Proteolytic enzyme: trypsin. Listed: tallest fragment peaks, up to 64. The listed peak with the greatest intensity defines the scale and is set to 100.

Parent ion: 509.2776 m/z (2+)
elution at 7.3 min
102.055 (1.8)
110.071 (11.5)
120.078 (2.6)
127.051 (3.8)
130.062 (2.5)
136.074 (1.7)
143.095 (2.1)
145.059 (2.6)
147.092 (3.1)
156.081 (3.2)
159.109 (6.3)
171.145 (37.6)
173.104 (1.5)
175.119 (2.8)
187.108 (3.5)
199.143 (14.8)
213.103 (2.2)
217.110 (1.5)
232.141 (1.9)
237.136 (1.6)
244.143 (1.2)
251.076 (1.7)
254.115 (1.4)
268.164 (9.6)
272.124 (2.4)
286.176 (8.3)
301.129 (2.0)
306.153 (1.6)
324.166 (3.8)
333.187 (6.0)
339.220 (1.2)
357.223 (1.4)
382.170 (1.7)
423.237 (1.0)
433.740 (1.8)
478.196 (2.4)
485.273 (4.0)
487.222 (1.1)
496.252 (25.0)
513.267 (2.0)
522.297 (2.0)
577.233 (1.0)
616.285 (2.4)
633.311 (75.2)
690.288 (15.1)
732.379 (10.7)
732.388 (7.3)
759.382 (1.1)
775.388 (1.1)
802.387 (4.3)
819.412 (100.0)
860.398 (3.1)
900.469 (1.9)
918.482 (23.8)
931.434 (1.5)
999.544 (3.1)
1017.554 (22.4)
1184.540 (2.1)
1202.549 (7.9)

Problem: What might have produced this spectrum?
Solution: {"VVSVHYTGR": "99%"}

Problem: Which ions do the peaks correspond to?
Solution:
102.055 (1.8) unassigned
110.071 (11.5) imm(H)
120.078 (2.6) unassigned
127.051 (3.8) unassigned
130.062 (2.5) unassigned
136.074 (1.7) imm(Y)
143.095 (2.1) unassigned
145.059 (2.6) unassigned
147.092 (3.1) unassigned
156.081 (3.2) unassigned
159.109 (6.3) unassigned
171.145 (37.6) unassigned
173.104 (1.5) unassigned
175.119 (2.8) y1
187.108 (3.5) int(VS)
199.143 (14.8) b2
213.103 (2.2) unassigned
217.110 (1.5) unassigned
232.141 (1.9) y2
237.136 (1.6) int(VH)
244.143 (1.2) unassigned
251.076 (1.7) unassigned
254.115 (1.4) unassigned
268.164 (9.6) b3-H2O
272.124 (2.4) unassigned
286.176 (8.3) b3
301.129 (2.0) int(HY)
306.153 (1.6) unassigned
324.166 (3.8) int(SVH)
333.187 (6.0) y3
339.220 (1.2) unassigned
357.223 (1.4) unassigned
382.170 (1.7) unassigned
423.237 (1.0) int(VSVH)
433.740 (1.8) unassigned
478.196 (2.4) unassigned
485.273 (4.0) unassigned
487.222 (1.1) unassigned
496.252 (25.0) y4
513.267 (2.0) unassigned
522.297 (2.0) unassigned
577.233 (1.0) unassigned
616.285 (2.4) y5-NH3
633.311 (75.2) y5
690.288 (15.1) unassigned
732.379 (10.7) y6
732.388 (7.3) unassigned
759.382 (1.1) unassigned
775.388 (1.1) unassigned
802.387 (4.3) y7-NH3
819.412 (100.0) y7
860.398 (3.1) unassigned
900.469 (1.9) y8-H2O
918.482 (23.8) y8
931.434 (1.5) unassigned
999.544 (3.1) unassigned
1017.554 (22.4) precursor
1184.540 (2.1) unassigned
1202.549 (7.9) unassigned

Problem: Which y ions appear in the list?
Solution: y1, y2, y3, y4, y5, y6, y7 and y8.